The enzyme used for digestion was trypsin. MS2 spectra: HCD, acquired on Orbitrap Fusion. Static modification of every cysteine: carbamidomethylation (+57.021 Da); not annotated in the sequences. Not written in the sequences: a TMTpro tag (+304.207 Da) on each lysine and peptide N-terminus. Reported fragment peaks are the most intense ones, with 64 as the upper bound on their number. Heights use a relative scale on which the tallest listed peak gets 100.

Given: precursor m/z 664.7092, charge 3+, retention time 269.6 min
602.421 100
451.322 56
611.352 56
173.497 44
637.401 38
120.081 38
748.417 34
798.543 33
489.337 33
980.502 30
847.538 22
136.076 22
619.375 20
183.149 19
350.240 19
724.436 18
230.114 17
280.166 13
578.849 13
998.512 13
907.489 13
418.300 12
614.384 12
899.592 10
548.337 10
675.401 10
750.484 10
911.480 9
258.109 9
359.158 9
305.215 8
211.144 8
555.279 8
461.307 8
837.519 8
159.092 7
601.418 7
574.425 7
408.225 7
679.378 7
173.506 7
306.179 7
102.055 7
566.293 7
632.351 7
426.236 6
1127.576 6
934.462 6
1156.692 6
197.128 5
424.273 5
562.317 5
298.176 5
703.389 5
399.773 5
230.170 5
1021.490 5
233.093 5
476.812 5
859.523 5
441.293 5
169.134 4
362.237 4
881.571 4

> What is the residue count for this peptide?
12 residues long.

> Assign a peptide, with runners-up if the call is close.
GVSAEYSFPLWK
Est. probability: 0.99
Other candidates: none found

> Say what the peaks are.
imm(E)	102.055
imm(F)	120.081
imm(Y)	136.076
imm(W)	159.092
tag ion	305.215
b1	362.237
y4++	424.273
y1	451.322
b2	461.307
b3	548.337
b4	619.375
y2	637.401
b5	748.417
y3	750.484
y4	847.538
b6	911.480
b7-H2O	980.502
b7	998.512
b8-H2O	1127.576
Further peaks fit a co-eluting peptide: IAIPVTQELICK, charge 3, m/z 665.07; its peaks: b2 489.337, b3 602.421, y2 611.352, y3 724.436, b5 798.543, y4 837.519, b6 899.592, b8 1156.692